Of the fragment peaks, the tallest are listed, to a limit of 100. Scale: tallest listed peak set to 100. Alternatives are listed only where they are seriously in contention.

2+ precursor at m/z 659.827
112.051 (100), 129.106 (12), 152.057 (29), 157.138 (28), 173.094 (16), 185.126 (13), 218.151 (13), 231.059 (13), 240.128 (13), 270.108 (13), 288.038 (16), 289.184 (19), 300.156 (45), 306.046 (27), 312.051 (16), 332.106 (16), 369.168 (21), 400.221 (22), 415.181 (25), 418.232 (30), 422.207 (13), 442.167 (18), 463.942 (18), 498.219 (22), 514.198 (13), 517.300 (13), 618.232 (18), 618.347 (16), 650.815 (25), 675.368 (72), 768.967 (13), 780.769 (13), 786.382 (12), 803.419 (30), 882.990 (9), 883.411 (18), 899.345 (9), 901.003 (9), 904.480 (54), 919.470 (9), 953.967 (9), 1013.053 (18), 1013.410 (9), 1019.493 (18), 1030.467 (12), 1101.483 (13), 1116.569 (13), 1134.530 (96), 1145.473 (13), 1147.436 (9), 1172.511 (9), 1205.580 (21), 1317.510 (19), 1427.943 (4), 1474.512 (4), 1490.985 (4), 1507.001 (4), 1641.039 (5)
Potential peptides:
- LADDTQGTVEAAK, probability 99%
Chemical formula: C54H91N15O23
Bond coverage: 11 of 12
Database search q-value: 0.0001
Observed mass: 1317.639 Da
Order not shown by the fragments: A12-K13
Assignments: y2 +AK 218.151, y3 +A 289.184, y4 +E 418.232, y5 +V 517.300, y6 +T 618.347, y7 +G 675.368, y8 +Q 803.419, y9 +T 904.480, y10 +D 1019.493, y11 +D 1134.530, y12 +A 1205.580, b2 +LA 185.126, b3 +D 300.156, b4 +D 415.181, b10 1030.467, y4-H2O 400.221, b5-H2O 498.219, b9-H2O 883.411, precursor-H2O++ 650.815

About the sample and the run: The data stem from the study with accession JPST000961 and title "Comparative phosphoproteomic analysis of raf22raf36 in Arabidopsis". Sample from Arabidopsis thaliana. Digestion: trypsin. The instrument in this experiment was TripleTOF 5600.